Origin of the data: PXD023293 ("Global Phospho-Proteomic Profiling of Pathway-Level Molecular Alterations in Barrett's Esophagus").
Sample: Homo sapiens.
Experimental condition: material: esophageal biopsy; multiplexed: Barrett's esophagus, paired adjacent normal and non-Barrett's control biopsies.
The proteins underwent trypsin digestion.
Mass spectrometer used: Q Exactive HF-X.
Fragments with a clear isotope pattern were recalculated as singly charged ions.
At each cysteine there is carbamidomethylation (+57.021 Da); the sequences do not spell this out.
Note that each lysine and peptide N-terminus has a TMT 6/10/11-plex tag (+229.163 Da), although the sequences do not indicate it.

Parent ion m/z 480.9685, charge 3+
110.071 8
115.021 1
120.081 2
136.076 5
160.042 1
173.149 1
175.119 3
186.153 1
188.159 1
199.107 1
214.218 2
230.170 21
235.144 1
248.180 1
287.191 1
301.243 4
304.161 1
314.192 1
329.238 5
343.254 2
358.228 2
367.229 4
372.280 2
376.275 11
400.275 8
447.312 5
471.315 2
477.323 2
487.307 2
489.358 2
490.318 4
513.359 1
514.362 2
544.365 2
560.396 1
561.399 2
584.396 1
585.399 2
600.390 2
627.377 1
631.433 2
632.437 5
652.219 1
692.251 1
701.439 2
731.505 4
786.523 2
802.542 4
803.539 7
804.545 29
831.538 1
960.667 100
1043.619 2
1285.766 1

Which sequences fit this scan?
VASLTLHNK
Assignment confidence: 0.99

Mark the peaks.
230.170 is intact tag, 376.275 is y1, 110.071 is imm(H), 400.275 is b2, 329.238 is b1, 301.243 is a1, 490.318 is y2, 701.439 is b5, 487.307 is b3, 372.280 is a2, 600.390 is b4, 314.192 is y3(2+), 627.377 is y3

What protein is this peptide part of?
Ankycorbin (RAI14, Q9P0K7), residues 356 to 364.

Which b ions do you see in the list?
b1, b2, b3, b4 and b5.